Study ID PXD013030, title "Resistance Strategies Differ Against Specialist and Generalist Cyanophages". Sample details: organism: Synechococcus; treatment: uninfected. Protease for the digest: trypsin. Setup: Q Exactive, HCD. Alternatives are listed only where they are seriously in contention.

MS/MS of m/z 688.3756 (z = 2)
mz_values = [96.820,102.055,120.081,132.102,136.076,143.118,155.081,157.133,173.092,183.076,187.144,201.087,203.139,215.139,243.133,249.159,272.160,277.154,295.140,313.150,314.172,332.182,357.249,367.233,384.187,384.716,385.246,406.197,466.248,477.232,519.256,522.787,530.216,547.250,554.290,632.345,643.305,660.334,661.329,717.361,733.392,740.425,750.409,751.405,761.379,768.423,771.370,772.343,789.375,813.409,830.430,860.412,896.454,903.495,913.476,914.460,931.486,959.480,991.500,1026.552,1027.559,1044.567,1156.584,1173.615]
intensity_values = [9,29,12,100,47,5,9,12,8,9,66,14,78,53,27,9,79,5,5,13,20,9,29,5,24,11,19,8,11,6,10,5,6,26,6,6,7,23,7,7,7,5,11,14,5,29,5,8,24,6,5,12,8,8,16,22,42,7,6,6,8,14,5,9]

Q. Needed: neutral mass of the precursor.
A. Taking the proton mass 1.00728 off the m/z and then multiplying by 2 gives 1374.737 Da.

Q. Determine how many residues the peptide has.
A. 13 residues.

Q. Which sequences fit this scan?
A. TLGLPTNAYIEAL (confidence 0.99)

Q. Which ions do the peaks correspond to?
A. 102.055 [imm. E]; 132.102 [y1]; 136.076 [imm. Y]; 173.092 [internal EA-CO]; 183.076 [internal EA-H2O]; 187.144 [a2]; 201.087 [internal EA]; 203.139 [y2]; 215.139 [b2]; 243.133 [internal IE]; 249.159 [internal YI-CO]; 272.160 [b3]; 277.154 [internal YI]; 295.140 [internal PTN-H2O]; 313.150 [internal PTN]; 314.172 [y3-H2O]; 332.182 [y3]; 357.249 [a4]; 367.233 [b4-H2O]; 384.187 [internal PTNA]; 385.246 [b4]; 406.197 [internal YIE]; 477.232 [internal AYIE]; 547.250 [internal PTNAY]; 660.334 [internal PTNAYI]; 740.425 [a8]; 750.409 [b8-H2O]; 751.405 [b8-NH3]; 768.423 [b8]; 903.495 [a9]; 913.476 [b9-H2O]; 914.460 [b9-NH3]; 931.486 [b9]; 991.500 [y9]; 1026.552 [b10-H2O]; 1044.567 [b10]; 1156.584 [b11-NH3]; 1173.615 [b11]

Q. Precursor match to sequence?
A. Calculated m/z 688.3770 implies an error of -2.1 ppm.

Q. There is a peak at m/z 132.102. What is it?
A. mz=132.102; ion=y1; description=the last residue (L), charge 1+